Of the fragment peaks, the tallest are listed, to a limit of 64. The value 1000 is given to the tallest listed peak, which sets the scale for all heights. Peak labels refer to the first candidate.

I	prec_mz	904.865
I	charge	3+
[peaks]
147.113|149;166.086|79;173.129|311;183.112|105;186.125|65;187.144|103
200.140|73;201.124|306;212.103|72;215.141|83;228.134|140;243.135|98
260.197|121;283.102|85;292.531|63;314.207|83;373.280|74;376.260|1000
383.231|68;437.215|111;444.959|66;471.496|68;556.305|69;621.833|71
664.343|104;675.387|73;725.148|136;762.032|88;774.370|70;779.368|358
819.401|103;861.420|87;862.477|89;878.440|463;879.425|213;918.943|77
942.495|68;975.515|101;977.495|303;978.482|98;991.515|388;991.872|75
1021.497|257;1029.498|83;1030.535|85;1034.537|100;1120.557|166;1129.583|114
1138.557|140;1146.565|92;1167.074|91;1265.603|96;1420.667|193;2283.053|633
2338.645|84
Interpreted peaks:
173.129 → a2
201.124 → b2
147.113 → y1
260.197 → y2
183.112 → b2-H2O
187.144 → y3²⁺
314.207 → b3
373.280 → y3
Likeliest peptide: SLLQLITQSSALEQKWLIRMIIK [about even]

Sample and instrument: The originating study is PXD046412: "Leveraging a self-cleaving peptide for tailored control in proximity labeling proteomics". Sampled organism(s): Homo sapiens. Sample conditions: material: cells; extract: streptavidin pull-down of biotinylated proteins. Peptides were produced with trypsin as the protease. The mass spectrometer used for acquisition was Q Exactive HF. These are deconvoluted peaks, so an ion of higher charge, the precursor included, can appear at its 1+ m/z.